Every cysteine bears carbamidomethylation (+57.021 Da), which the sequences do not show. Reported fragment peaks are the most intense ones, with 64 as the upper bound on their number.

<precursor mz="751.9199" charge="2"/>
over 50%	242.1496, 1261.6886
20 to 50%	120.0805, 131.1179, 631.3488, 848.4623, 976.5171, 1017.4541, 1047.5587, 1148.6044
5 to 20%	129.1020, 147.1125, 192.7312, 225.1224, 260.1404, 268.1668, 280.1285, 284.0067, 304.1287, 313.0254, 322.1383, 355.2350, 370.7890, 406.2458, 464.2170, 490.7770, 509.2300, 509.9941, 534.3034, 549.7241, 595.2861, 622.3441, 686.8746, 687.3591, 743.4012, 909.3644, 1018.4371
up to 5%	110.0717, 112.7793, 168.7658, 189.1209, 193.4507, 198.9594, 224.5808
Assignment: LQLTAQSQVQMKK [0.99]
Mods: none | Chemical formula: C64H115N19O20S | Calculated mass: 1501.8286 Da | Matched intensity: 59% | Cleavages seen: 8 of 12 | From protein: Menin (MEN1, O00255) | Location: 577-589
Interpreted peaks:
| m/z | ion |
|---|---|
| 129.1020 | y1-H2O |
| 147.1125 | y1 |
| 225.1224 | b2-NH3 |
| 242.1496 | b2 |
| 260.1404 | int. MK |
| 355.2350 | b3 |
| 406.2458 | y3 |
| 534.3034 | y4 |
| 622.3441 | y11-H2O(2+) |
| 631.3488 | y11(2+) |
| 743.4012 | precursor-NH3(2+) |
| 848.4623 | y7 |
| 976.5171 | y8 |
| 1047.5587 | y9 |
| 1148.6044 | y10 |
| 1261.6886 | y11 |

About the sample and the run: Sample origin: Homo sapiens. Protease: trypsin. Peptides were fragmented with HCD.